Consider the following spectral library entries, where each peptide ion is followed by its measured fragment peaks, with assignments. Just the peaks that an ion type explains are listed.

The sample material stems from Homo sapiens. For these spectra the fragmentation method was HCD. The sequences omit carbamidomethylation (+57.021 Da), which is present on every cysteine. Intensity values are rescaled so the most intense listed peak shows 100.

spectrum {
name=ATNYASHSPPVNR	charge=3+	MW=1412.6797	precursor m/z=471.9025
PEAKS
'110.072' '18' immonium H
'136.076' '16' immonium Y
'145.098' '35' a2
'155.082' '9' b2-H2O
'173.093' '24' b2
'175.119' '12' y1
'216.098' '7' TN internal
'225.099' '20' SH internal
'250.119' '18' NY-CO internal
'269.125' '3' b3-H2O
'278.113' '17' NY internal
'287.134' '6' b3
'289.162' '5' y2
'291.673' '14' y5++
'294.121' '4' SHS-H2O internal
'296.136' '5' ASH internal
'312.131' '7' SHS internal
'349.152' '9' NYA internal
'383.167' '6' ASHS internal
'394.713' '13' y7-H2O++
'403.716' '14' y7++
'438.229' '9' y8-H2O++
'447.234' '12' y8++
'473.747' '11' y9-H2O++
'482.751' '16' y9++
'485.283' '30' y4
'564.284' '25' y10++
'582.337' '100' y5
'612.297' '10' y11-H2O++
'612.793' '26' y11-NH3++
'621.307' '35' y11++
'663.320' '5' y12-NH3++
'663.820' '5' y12-NH3++ 13C
'669.370' '59' y6
'671.827' '11' y12++
'806.430' '17' y7
'893.460' '20' y8
'964.497' '13' y9
}
Conf.: near certain

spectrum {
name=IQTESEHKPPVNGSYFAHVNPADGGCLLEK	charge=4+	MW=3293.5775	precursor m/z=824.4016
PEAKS
'129.102' '57' y1-H2O
'130.087' '21' y1-NH3
'133.043' '14' immonium C(cam)
'136.076' '19' immonium Y
'147.113' '23' y1
'212.104' '14' NP internal
'225.124' '31' b2-NH3
'242.150' '80' b2
'258.145' '31' y2-H2O
'266.161' '36' HK internal
'276.156' '28' y2
'343.199' '13' b3
'389.240' '35' y3
'482.238' '19' SEHK internal
'705.351' '14' y13++
'776.402' '37' y7
'814.395' '15' y15++
'834.410' '12' b15++
'840.404' '22' b23+++
'878.415' '20' b25+++
'891.422' '50' y8
'934.961' '13' b17-NH3++
'943.456' '22' b17++
'953.474' '21' b8
'962.460' '22' y9
'1018.493' '17' y28+++
'1024.987' '18' y19++
'1059.515' '100' y10
'1123.044' '13' y21++
'1162.570' '13' y22-H2O++
'1171.568' '56' y22++
'1173.561' '70' y11
'1272.639' '22' y12
}
Conf.: near certain

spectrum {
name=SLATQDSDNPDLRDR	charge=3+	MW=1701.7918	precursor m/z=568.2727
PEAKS
'145.098' '4' AT-CO internal
'155.082' '1' AT-H2O internal
'173.094' '6' AT internal
'173.129' '100' a2
'175.120' '16' y1
'201.124' '53' b2
'212.104' '2' NP internal
'230.114' '1' TQ internal
'272.161' '10' b3
'280.170' '13' y4++
'290.147' '2' y2
'355.198' '2' b4-H2O
'373.209' '2' b4
'385.218' '1' DLR internal
'386.210' '5' y6++
'434.719' '3' y7-NH3++
'443.232' '39' y7++
'500.746' '4' y8++
'535.256' '1' y9-H2O++
'541.322' '3' y4-H2O
'544.261' '31' y9++
'559.334' '9' y4
'601.776' '30' y10++
'656.796' '5' y11-H2O++
'657.291' '15' y11-NH3++
'665.805' '30' y11++
'716.330' '45' y12++
'742.842' '16' y13-H2O++
'751.847' '91' y13++
'754.385' '4' y6-NH3
'885.448' '3' y7
'1185.525' '3' y10-NH3
}
Conf.: near certain